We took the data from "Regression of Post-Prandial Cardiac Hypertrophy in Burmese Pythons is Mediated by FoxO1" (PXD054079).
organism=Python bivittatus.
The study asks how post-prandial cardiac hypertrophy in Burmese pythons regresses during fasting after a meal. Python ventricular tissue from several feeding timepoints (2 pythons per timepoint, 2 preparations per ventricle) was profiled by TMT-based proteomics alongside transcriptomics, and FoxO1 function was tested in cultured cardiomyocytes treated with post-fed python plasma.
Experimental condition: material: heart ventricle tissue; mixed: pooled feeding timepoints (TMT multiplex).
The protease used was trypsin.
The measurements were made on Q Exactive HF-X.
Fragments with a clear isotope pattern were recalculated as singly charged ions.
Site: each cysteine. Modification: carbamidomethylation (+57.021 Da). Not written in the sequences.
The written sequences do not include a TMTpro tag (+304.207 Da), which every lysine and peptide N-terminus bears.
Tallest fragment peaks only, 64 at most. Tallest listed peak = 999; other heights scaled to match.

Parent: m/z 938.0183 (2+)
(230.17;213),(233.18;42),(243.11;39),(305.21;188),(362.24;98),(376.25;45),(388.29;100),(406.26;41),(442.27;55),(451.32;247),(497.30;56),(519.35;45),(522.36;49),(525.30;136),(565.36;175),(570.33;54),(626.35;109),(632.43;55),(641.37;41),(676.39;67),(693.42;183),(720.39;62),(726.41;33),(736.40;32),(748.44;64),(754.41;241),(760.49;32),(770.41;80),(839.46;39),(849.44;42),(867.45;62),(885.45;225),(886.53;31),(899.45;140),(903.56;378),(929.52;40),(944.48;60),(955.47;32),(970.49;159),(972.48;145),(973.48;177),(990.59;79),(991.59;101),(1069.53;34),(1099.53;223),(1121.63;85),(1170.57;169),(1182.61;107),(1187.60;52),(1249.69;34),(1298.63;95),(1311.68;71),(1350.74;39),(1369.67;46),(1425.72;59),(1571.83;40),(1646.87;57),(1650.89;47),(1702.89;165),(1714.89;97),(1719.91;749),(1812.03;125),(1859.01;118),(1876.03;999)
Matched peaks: 305.21 cleaved tag, 362.24 b1, 451.32 y1, 497.30 a2, 525.30 b2, 565.36 y2, 626.35 b3, 676.39 y3-NH3, 693.42 y3, 726.41 a4, 736.40 b4-H2O, 754.41 b4, 885.45 b5, 886.53 y5-NH3, 903.56 y5, 944.48 a6, 972.48 b6, 973.48 b6 iso1, 990.59 y6, 1069.53 b7, 1121.63 y7, 1182.61 b8, 1249.69 y8, 1350.74 y9
Proposed sequence: GYTQMSPIQNK - 99%
Molecular formula: C70[13C]14H137N17[15N]4O24S
Calculated mass: 1874.0217 Da
Intensity explained: 38%
Cleavages seen: 10 of 10
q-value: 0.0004
Protein match: Laminin subunit alpha-5-like (LOC103052526, A0A9F5J3R0)
Protein's organism: Python bivittatus
Neutral mass: 1874.022 Da